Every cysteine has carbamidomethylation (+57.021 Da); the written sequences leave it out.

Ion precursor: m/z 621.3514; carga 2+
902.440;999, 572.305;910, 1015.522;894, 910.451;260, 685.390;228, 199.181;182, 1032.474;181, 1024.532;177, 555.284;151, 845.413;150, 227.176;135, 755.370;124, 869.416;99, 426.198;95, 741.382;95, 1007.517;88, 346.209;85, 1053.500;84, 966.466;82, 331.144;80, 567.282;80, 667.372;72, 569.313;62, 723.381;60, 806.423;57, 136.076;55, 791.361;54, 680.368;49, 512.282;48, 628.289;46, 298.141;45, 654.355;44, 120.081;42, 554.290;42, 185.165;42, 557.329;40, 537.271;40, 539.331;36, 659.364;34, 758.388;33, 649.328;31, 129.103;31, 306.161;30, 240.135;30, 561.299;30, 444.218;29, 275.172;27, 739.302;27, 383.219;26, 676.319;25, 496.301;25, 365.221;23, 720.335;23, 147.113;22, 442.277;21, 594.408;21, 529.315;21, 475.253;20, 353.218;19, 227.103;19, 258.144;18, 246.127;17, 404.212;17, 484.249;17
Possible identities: {"LLLGCLPEAQK": "very strong"}
Mods: only the fixed ones; Calculated monoisotopic mass: 1240.6849 Da; Error: +2.7 ppm; Intensity explained: 63%; Bond coverage: 9 of 10; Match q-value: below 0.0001; From protein: SRS12A (BN1205_059040, B9QQK8); Position in protein: 317-327; Protein's organism: Toxoplasma gondii; Neutral mass: 1240.688 Da; Stretches of unproven order: none
Fragment annotation: y1 (147.113); y2 (275.172); y3 (346.209); y4 (475.253); y5 (572.305); y6 (685.390); y7 (845.413); y8 (902.440); y9 (1015.522); b2 (227.176); y1-H2O (129.103); y2-NH3 (258.144); y5-H2O (554.290); y5-NH3 (555.284); y6-H2O (667.372); a2 (199.181); internal-PE (227.103); internal-PEA (298.141); internal-LGC (331.144); internal-PEAQ (426.198)

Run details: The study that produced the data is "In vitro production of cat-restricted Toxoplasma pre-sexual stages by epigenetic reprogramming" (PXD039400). The study's record names Homo sapiens and Toxoplasma gondii RH. Proteins were cut into peptides with trypsin. Acquisition instrument: Q Exactive HF.